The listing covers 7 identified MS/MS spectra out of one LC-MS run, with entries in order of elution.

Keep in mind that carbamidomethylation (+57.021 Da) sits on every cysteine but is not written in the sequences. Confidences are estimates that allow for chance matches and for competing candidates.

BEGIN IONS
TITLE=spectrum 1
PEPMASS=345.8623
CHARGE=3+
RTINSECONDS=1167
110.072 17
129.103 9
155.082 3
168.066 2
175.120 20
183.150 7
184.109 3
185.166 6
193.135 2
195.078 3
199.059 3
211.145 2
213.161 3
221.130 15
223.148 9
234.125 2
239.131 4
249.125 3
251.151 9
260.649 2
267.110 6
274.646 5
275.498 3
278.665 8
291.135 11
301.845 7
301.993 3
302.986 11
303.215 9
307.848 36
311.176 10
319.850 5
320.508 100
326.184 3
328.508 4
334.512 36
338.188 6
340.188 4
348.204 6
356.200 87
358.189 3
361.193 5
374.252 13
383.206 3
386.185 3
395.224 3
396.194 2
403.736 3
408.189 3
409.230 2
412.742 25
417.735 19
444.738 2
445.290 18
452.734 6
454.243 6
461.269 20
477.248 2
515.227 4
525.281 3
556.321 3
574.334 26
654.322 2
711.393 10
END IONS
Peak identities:
110.072 Imm-H
175.120 y1
183.150 internal PL-CO
184.109 a2
195.078 b2-NH3
211.145 internal PL
223.148 y4++
251.151 internal LH
267.110 internal HE
275.498 y7+++
278.665 y5-H2O++
303.215 y2
307.848 y8+++
340.188 p-NH3+++
348.204 internal PLH
356.200 y6++
374.252 y3
403.736 y7-H2O++
412.742 y7++
445.290 y4
461.269 y8++
477.248 internal PLHE
556.321 y5-H2O
574.334 y5
711.393 y6
Peptide: NPLHEAAKR
Probability: 99%
Alternatives: none
Error: +2.8 ppm; Share of listed intensity explained: 52%

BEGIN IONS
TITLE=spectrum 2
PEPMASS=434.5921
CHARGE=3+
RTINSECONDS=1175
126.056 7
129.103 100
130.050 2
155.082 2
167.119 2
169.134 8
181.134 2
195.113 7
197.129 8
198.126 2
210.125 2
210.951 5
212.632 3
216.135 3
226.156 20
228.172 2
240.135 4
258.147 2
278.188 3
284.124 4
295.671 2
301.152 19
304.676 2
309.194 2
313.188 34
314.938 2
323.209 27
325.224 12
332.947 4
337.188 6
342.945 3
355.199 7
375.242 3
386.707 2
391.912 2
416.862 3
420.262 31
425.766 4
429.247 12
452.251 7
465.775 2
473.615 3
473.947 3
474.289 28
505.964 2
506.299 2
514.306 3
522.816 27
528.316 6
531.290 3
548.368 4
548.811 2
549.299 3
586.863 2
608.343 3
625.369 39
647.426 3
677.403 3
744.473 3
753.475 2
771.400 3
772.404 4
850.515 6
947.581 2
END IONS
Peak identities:
130.050 b1
155.082 internal PG
167.119 internal PP-CO
169.134 internal PV-CO
195.113 internal PP
197.129 internal PV
226.156 internal KP
228.172 internal VK
240.135 b2-H2O
258.147 b2
284.124 y3-NH3
301.152 y3
304.676 y6-NH3++
313.188 y6++
323.209 internal KPP
325.224 internal KPV
337.188 b3-H2O
355.199 b3
420.262 internal KPPP
425.766 y8++
429.247 y4
452.251 b4
465.775 y9-NH3++
474.289 y9++
514.306 y10-NH3++
522.816 y10++
528.316 y5
531.290 b5-H2O
586.863 y11++
608.343 y6-NH3
625.369 y6
647.426 internal PPKPVK
677.403 b6
850.515 y8
Peptide: (ac)-SKPPPKPVKPGQ
Probability: 99%
Alternatives: none
Error: +3.2 ppm; Share of listed intensity explained: 65%

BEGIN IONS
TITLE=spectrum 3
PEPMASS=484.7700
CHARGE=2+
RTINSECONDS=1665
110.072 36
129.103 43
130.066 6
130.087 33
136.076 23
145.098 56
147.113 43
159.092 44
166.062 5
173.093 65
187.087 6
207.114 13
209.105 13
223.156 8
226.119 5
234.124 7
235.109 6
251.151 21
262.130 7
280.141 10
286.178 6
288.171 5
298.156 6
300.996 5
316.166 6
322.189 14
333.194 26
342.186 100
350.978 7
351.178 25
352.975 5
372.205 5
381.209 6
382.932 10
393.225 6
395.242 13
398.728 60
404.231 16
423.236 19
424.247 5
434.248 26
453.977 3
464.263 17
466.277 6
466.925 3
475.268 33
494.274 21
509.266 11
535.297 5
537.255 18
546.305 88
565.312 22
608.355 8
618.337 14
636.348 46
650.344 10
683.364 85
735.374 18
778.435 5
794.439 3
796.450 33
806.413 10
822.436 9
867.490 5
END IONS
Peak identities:
110.072 Imm-H
129.103 y1-H2O
130.087 y1-NH3
145.098 a2
147.113 y1
159.092 Imm-W
173.093 b2
209.105 internal HA
223.156 internal LH-CO
251.151 internal LH
280.141 internal HAA
286.178 b3
316.166 y2-NH3
322.189 internal ALH
333.194 y2
342.186 y6++
351.178 internal HAAA
393.225 internal ALHA
395.242 a4
398.728 y7++
404.231 y3
423.236 b4
434.248 y8++
466.277 a5
475.268 y4
494.274 b5
546.305 y5
565.312 b6
608.355 a7
618.337 b7-H2O
636.348 b7
683.364 y6
794.439 a8
796.450 y7
822.436 b8
867.490 y8
Peptide: TALHAAAWK
Probability: 99%
Alternatives: none
Error: +1.5 ppm; Share of listed intensity explained: 82%

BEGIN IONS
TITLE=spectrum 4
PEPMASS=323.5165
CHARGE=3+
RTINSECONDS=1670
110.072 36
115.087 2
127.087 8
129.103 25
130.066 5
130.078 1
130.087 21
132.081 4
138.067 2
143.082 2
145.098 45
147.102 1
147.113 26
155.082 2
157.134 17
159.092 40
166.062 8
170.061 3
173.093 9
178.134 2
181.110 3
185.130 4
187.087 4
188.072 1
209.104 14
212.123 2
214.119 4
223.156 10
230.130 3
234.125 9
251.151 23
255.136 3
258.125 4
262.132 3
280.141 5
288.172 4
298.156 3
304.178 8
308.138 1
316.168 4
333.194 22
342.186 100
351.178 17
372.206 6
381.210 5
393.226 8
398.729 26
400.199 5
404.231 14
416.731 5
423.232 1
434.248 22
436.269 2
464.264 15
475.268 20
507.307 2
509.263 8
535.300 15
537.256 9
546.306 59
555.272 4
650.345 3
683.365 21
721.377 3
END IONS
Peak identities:
110.072 Imm-H
115.087 internal AA-CO
129.103 y1-H2O
130.087 y1-NH3
143.082 internal AA
145.098 a2
147.113 y1
155.082 b2-H2O
157.134 internal AL-CO
159.092 Imm-W
173.093 b2
181.110 internal HA-CO
185.130 internal AL
209.104 internal HA
212.123 b4++
214.119 internal AAA
223.156 internal LH-CO
230.130 internal AW-CO
251.151 internal LH
258.125 internal AW
280.141 internal HAA
316.168 y2-NH3
333.194 y2
342.186 y6++
351.178 internal HAAA
393.226 internal ALHA
398.729 y7++
400.199 internal AAAW
404.231 y3
423.232 b4
434.248 y8++
475.268 y4
546.306 y5
683.365 y6
Peptide: TALHAAAWK
Probability: 99%
Alternatives: none
Error: +3.8 ppm; Share of listed intensity explained: 80%

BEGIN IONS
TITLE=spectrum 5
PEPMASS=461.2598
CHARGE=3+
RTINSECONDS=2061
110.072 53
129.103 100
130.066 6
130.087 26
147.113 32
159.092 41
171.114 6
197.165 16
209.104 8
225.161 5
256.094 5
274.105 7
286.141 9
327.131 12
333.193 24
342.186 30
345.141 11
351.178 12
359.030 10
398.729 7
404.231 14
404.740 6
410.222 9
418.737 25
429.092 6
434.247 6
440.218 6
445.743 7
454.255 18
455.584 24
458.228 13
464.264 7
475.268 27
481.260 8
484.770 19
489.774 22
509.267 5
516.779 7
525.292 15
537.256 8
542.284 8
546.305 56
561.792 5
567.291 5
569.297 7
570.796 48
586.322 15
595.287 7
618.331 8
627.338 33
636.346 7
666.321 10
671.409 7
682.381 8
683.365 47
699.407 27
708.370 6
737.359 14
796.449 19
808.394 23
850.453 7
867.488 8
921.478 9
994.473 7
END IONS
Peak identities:
110.072 Imm-H
129.103 y1-H2O
130.087 y1-NH3
147.113 y1
159.092 Imm-W
171.114 internal LG
209.104 internal HA
225.161 b2-NH3
256.094 internal GDT-H2O
274.105 internal GDT
286.141 internal LGD
333.193 y2
342.186 y6++
345.141 internal GDTA
351.178 internal HAAA
398.729 y7++
404.231 y3
410.222 b8-NH3++
418.737 b8++
434.247 y8++
445.743 b9-NH3++
454.255 b9++
455.584 p-NH3+++
475.268 y4
481.260 b10-NH3++
484.770 y9++
489.774 b10++
516.779 b11-NH3++
525.292 b11++
542.284 y10++
546.305 y5
561.792 y11-H2O++
569.297 b6-NH3
570.796 y11++
586.322 b6
618.331 b12++
627.338 y12++
671.409 a7
682.381 b7-NH3
683.365 y6
699.407 b7
796.449 y7
850.453 y8-NH3
867.488 y8
Peptide: KLGDTALHAAAWK
Probability: 99%
Alternatives: none
Error: +4.5 ppm; Share of listed intensity explained: 83%

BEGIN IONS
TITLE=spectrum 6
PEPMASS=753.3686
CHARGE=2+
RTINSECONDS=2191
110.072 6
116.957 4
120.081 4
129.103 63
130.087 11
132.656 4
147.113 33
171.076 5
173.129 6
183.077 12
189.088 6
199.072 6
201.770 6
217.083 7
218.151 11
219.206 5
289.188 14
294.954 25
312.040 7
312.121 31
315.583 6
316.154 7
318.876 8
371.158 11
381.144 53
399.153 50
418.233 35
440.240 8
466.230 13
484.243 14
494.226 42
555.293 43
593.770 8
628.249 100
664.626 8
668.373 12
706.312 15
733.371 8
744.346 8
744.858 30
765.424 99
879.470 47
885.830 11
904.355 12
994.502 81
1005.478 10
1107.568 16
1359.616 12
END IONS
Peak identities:
110.072 Imm-H
129.103 y1-H2O
130.087 y1-NH3
147.113 y1
183.077 b2
189.088 internal ES-CO
199.072 internal ES-H2O
217.083 internal ES
218.151 y2
289.188 y3
312.121 b3
316.154 internal SID
371.158 a4
381.144 b4-H2O
399.153 b4
418.233 y4
440.240 y8++
494.226 b5-H2O
555.293 y5
668.373 y6
744.858 p-NH3++
765.424 y7
879.470 y8
994.502 y9
1107.568 y10
1359.616 b13
Peptide: (pyro)-QAESIDNPLHEAAK
Probability: 99%
Alternatives: none
Error: +4.6 ppm; Share of listed intensity explained: 72%

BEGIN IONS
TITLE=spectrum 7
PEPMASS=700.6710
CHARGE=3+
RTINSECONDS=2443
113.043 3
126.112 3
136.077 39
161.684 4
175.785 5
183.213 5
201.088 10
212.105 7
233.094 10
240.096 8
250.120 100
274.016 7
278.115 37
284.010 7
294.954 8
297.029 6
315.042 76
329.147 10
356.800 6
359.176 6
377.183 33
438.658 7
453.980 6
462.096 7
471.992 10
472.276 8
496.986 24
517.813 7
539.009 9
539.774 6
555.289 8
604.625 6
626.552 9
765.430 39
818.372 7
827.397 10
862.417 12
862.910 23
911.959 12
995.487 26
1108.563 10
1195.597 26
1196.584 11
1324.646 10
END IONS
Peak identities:
136.077 Imm-Y
201.088 internal AE
250.120 a2
278.115 b2
329.147 internal AEQ
359.176 b3-H2O
377.183 b3
555.289 y5
765.430 y7
818.372 y15-NH3++
862.417 y16++
911.959 y17++
995.487 y9
1108.563 y10
1195.597 y11
1324.646 y12
Peptide: NYVAEQAESIDN(deam)PLHEAAK
Probability: 90%
Alternatives: none
Error: +5.0 ppm; Share of listed intensity explained: 56%

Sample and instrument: The sample is from Homo sapiens. Precursor fragmentation: HCD.